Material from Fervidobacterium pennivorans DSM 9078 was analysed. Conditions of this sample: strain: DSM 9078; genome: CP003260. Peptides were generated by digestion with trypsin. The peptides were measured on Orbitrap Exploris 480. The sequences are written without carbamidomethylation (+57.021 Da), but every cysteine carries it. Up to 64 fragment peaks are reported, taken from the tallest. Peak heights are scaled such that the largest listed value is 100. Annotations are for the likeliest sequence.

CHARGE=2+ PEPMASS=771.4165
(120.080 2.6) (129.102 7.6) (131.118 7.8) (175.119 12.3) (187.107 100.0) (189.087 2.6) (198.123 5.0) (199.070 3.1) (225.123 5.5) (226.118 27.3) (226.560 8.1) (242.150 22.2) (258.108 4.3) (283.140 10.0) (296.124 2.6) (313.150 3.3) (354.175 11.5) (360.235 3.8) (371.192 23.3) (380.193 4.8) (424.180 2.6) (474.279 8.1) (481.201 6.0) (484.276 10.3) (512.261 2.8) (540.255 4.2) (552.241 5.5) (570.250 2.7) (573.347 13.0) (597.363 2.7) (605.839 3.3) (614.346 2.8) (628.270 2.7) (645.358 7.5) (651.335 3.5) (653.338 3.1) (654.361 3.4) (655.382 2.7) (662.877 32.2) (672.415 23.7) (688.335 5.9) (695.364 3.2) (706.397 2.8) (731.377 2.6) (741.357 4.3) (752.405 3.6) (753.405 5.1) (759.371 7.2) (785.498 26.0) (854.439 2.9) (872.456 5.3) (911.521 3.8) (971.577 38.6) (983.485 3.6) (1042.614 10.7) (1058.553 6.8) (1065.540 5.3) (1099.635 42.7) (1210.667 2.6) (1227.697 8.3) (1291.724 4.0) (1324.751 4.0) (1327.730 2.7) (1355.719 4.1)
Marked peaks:
y_2 187.107
b_2 242.150
b_3 371.192
b_4 484.276
b_5 597.363
b_8 911.521
b_9 1058.553
b_12 1355.719
b_2-NH3 225.123
b_12-CH4SO 1291.724
a_12 1327.730
Proposed peptide: IQEIIAKDM[+15.9949]PSIPA, confident
Chemical formula: C68H116N16O22S
Share of listed intensity explained: 30%
From protein: ABC-type dipeptide transport system, periplasmic component (Ferpe_0409, H9UAK6)
Residues: 512-525
Neutral mass: 1540.818 Da